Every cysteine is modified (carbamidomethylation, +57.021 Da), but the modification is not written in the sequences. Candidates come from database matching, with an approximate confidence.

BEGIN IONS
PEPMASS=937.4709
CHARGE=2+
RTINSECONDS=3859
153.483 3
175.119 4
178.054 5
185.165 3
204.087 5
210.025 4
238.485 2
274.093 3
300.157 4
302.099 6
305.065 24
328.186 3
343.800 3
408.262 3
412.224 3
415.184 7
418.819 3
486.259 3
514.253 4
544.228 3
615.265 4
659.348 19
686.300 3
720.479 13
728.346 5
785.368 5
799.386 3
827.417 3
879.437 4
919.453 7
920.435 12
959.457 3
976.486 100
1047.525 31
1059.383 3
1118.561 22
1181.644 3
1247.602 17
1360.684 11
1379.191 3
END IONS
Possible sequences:
  VLDGELEAAPGYPQSTAR (prob. 0.99)
Molecular formula: C81H128N22O29
Calculated monoisotopic mass: 1872.9218 Da
Precursor mass error: +2.9 ppm
Matched intensity: 67%
Bonds covered: 9 of 17
Source protein: Matrix metalloproteinase-17 (Mmp17, Q9R0S3)
Observed mass: 1872.927 Da
Residues whose order the peaks leave open: V1-D3, G4-E5, G11-Y12, P13-A17
Annotated peaks:
  175.119 y1
  185.165 a2
  300.157 internal GEL
  302.099 internal DGE
  328.186 b3
  415.184 internal LDGE
  486.259 a5
  514.253 b5
  659.348 y6
  827.417 b8
  879.437 y8
  959.457 y9-NH3
  976.486 y9
  1047.525 y10
  1118.561 y11
  1247.602 y12
  1360.684 y13

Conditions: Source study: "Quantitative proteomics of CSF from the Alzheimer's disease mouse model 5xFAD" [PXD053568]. The biological material was derived from Mus musculus. Experimental condition: material: cerebrospinal fluid. Enzymatic digestion was performed using trypsin. Data were collected with HCD fragmentation on Q Exactive HF.